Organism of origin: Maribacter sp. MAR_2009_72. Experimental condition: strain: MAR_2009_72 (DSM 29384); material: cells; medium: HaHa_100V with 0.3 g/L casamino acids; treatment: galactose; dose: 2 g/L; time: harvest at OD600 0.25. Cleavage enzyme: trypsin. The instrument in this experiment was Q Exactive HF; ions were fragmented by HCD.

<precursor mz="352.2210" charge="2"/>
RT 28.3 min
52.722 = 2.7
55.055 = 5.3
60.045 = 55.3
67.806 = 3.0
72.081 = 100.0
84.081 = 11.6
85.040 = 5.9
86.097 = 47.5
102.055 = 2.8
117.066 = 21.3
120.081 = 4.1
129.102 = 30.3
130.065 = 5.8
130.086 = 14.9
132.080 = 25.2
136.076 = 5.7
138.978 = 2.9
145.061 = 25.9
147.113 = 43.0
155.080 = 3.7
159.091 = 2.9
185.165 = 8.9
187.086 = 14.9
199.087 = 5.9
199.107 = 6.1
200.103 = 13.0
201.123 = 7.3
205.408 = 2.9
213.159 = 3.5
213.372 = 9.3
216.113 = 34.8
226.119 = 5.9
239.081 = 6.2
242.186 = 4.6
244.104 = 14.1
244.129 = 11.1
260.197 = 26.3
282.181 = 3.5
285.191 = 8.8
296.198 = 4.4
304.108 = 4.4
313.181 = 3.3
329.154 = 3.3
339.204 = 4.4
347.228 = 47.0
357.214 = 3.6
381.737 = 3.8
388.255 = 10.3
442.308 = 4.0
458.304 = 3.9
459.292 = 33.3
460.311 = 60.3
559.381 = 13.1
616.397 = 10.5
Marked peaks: 147.113 (y1) | 260.197 (y2) | 347.228 (y3) | 460.311 (y4) | 559.381 (y5) | 616.397 (y6) | 145.061 (b2) | 244.129 (b3) | 357.214 (b4) | 129.102 (y1-18) | 130.086 (y1-17) | 242.186 (y2-18) | 226.119 (b3-18) | 339.204 (b4-18) | 60.045 (a1) | 117.066 (a2) | 185.165 (VI-28 internal) | 201.123 (IS internal) | 213.159 (VI internal) | 72.081 (immonium V) | 84.081 (immonium K-17) | 86.097 (immonium L/I)
Top candidate: SGVISLK (confidence 0.99)
Calculated monoisotopic mass: 702.4276 Da; Error: -0.2 ppm; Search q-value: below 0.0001; Neutral mass: 702.427 Da; Stretches of unproven order: none